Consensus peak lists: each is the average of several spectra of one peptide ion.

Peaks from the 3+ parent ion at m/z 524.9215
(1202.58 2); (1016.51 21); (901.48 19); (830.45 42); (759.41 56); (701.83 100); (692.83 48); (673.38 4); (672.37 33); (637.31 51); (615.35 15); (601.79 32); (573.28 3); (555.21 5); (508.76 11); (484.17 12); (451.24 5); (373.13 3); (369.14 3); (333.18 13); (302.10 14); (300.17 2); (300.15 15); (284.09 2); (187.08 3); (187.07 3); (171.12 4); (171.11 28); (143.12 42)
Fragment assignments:
| m/z | ion |
|---|---|
| 333.18 | y3 |
| 615.35 | y6 |
| 672.37 | y7 |
| 759.41 | y8 |
| 830.45 | y9 |
| 901.48 | y10 |
| 451.24 | y10^2 |
| 1016.51 | y11 |
| 508.76 | y11^2 |
| 573.28 | y12^2 |
| 1202.58 | y13 |
| 601.79 | y13^2 |
| 637.31 | y14^2 |
| 701.83 | y15^2 |
| 171.11 | b2 |
| 300.15 | b3 |
| 692.83 | y15-H2O^2 |
| 284.09 | int. GED-H2O |
| 302.10 | int. GED |
| 673.38 | y7 M+1 |
Interpretation: AVEAGEDAASGPGKGEK 99%
Molecular formula: C64H105N19O27; Calculated mass: 1571.7427 Da; Bond coverage: 11 of 16

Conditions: The sample was taken from Zea mays. Precursors were fragmented using CID.